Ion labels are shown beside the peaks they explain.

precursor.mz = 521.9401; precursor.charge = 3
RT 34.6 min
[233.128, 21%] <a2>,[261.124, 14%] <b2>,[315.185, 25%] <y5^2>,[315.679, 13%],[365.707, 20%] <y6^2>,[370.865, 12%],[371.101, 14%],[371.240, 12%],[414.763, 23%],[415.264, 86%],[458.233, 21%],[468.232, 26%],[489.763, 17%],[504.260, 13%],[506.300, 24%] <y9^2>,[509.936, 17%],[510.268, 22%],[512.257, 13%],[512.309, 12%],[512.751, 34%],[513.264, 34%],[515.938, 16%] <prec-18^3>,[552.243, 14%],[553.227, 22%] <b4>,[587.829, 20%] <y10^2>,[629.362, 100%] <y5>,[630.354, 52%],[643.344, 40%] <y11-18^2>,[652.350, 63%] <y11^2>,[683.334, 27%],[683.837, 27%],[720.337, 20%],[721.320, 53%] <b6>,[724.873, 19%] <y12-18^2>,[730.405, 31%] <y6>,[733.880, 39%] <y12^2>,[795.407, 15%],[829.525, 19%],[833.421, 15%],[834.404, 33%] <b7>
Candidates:
  PYQ[Deamidated]YPALTPEQKK (very high)
Modifications: deamidation on Q3
Elemental formula: C73H110N16O22
Precursor mass error: +0.3 ppm
Matched intensity: 49%
Backbone bonds with an ion: 7 of 12
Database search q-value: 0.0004
From protein: Fructose-bisphosphate aldolase A (ALDOA, P04075)
Species: Homo sapiens
Precursor neutral mass: 1562.798 Da

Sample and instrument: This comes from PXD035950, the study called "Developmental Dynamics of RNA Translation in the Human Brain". The sample was obtained from Homo sapiens. The protein sample was treated with trypsin for digestion. The peptide ions were fragmented by CID; the mass spectrometer was LTQ Orbitrap Velos.